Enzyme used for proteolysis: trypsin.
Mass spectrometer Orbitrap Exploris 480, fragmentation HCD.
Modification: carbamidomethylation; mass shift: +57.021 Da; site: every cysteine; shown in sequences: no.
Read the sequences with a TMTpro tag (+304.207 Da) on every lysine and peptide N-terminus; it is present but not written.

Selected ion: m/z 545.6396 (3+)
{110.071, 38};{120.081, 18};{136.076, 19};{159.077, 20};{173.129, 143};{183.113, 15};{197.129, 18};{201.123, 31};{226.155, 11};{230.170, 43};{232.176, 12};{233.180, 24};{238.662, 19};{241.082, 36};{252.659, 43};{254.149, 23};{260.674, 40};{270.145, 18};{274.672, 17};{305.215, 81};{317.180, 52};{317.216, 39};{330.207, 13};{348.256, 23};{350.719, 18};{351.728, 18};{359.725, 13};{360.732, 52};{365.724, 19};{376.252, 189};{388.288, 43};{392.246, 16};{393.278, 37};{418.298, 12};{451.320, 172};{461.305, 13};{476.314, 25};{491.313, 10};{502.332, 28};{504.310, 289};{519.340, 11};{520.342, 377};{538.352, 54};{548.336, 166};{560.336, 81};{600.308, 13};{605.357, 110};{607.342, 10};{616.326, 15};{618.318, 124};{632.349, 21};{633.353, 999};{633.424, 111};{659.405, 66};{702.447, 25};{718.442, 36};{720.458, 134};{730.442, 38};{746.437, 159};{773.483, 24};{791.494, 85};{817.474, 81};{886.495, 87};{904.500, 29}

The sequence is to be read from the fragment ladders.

Taking the precursor at m/z 545.6396 with its charge of 3+, we get a neutral mass of 1633.897 Da.

From the N-terminus, the b series, with one proton (1.007) as its origin:
b1 376.252: +375.245 = A with the terminal +304.21
b2 504.310: +128.058 = Q
b3 633.353: +129.043 = E
b4 746.437: +113.084 = L/I
b5 817.474: +71.037 = A
b6 904.500: +87.026 = S
Final b -> MH+ less water: 712.39 = an unresolved gap

The steps fix AQELAS(712.39 Da), where a mass stands for residues that they leave open. Mass does not tell L from I, so L stands for either.

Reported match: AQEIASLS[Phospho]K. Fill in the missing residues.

712.39: LS[Phospho]K[TMTpro], 712.385 by calculation
Peptide mass: 1633.894 Da (calculated).

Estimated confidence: near certain
Marked peaks: {"633.353": "b3", "520.342": "y2-H3PO4", "504.310": "b2", "376.252": "b1", "451.320": "y1", "746.437": "b4", "173.129": "internal SL-CO", "720.458": "y4-H3PO4", "618.318": "y2", "633.424": "y3-H3PO4", "605.357": "a3", "886.495": "b6-H2O", "791.494": "y5-H3PO4", "817.474": "b5", "305.215": "intact tag", "360.732": "y4-H3PO4 2+", "260.674": "y2-H3PO4 2+", "317.216": "y3-H3PO4 2+", "718.442": "a4", "201.123": "internal SL", "904.500": "b6", "476.314": "a2", "348.256": "a1", "159.077": "internal AS", "183.113": "internal SL-H2O", "616.326": "b3-NH3", "600.308": "y2-H2O"}